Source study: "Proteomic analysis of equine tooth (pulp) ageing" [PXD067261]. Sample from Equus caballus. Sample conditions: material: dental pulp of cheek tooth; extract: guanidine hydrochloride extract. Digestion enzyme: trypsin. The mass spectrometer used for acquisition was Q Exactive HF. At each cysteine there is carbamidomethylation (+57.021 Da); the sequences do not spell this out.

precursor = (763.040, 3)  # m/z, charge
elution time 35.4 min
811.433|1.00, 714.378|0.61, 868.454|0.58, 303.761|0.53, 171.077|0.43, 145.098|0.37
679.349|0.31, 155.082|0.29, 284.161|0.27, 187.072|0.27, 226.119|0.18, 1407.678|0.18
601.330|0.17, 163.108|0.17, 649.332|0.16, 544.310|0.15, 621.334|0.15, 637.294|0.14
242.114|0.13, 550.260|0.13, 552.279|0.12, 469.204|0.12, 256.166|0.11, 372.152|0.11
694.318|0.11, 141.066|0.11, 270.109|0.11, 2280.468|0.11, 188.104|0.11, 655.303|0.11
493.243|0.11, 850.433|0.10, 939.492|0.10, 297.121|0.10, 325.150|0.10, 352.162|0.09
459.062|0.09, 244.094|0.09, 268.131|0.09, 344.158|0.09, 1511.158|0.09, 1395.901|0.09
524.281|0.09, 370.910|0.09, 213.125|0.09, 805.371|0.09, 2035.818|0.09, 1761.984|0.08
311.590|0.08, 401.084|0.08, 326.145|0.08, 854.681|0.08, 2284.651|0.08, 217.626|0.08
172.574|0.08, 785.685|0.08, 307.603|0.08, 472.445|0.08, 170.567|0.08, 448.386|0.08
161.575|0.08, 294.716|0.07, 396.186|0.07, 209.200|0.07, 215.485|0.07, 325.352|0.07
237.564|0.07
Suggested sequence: GEGGAP(ox)GIAGPP(ox)GGSGPAGPP(ox)GP(ox)QGVK
Match probability: 35%
Also possible: other [65%]
Peak identities: 187.072 = b2+ | 226.119 = internal-AGP | 242.114 = internal-GAP(ox) | 244.094 = b3+ | 268.131 = internal-GPP(ox) | 284.161 = internal-P(ox)GI | 325.150 = internal-GPP(ox)G | 344.158 = a5+ | 372.152 = b5+ | 469.204 = internal-P(ox)GP(ox)QG | 493.243 = internal-PAGPP(ox)G | 544.310 = y5+ | 601.330 = y6+ | 637.294 = b8-H2O+ | 655.303 = b8+ | 714.378 = y7+ | 811.433 = y8+ | 868.454 = y9+ | 939.492 = y10+ | 1407.678 = y16+